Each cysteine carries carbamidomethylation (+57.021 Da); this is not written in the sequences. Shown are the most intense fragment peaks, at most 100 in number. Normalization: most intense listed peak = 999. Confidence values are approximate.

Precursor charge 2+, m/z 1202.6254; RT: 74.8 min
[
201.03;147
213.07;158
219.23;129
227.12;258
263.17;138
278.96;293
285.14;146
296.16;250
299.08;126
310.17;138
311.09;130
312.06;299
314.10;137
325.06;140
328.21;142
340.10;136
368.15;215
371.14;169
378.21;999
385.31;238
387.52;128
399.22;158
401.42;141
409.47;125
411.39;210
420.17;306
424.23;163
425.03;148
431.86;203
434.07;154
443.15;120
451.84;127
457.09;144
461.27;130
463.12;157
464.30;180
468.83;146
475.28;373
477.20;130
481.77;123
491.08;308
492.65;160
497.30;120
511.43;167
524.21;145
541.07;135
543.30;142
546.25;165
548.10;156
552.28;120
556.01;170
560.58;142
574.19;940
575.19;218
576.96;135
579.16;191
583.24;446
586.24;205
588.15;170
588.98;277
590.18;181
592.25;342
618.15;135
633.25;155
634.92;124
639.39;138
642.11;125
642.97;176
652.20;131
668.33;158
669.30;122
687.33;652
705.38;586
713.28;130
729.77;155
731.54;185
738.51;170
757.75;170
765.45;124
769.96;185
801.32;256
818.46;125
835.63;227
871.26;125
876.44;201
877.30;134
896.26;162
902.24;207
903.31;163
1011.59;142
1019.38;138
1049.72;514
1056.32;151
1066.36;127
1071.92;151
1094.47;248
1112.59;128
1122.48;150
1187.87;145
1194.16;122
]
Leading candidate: VYDITIIGGGPVGLFTAFYGGMR
Match confidence: very high, 99%
Share of listed intensity explained: 27%
Backbone bonds with an ion: 9 of 22
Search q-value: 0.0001
From protein: Ferredoxin--NADP reductase 2 (yumC, O05268)
Taxon: Bacillus subtilis
Order taken from the database: V1-Y2, G8-T16, A17-F18, G20-R23
Fragment assignments:
| m/z | ion |
|---|---|
| 263.17 | b2+ |
| 378.21 | b3+ |
| 420.17 | y4+ |
| 491.08 | b4+ |
| 574.19 | b5-H2O+ |
| 575.19 | b5-H2O+ isotope |
| 583.24 | y5+ |
| 592.25 | b5+ |
| 687.33 | b6-H2O+ |
| 705.38 | b6+ |
| 713.28 | y6-NH3+ |
| 801.32 | y7+ |
| 818.46 | b7+ |

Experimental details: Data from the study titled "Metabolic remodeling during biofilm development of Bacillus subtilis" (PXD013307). The specimen is from Bacillus subtilis subsp. subtilis NCIB 3610 = ATCC 6051 = DSM 10. Recorded for this sample: strain: NCIB 3610; material: pellicle biofilm cells; time: 32 h. The peptides come from proteins digested with trypsin. Fragment ions were generated by HCD. Expect fragment mass errors of up to 0.5 m/z.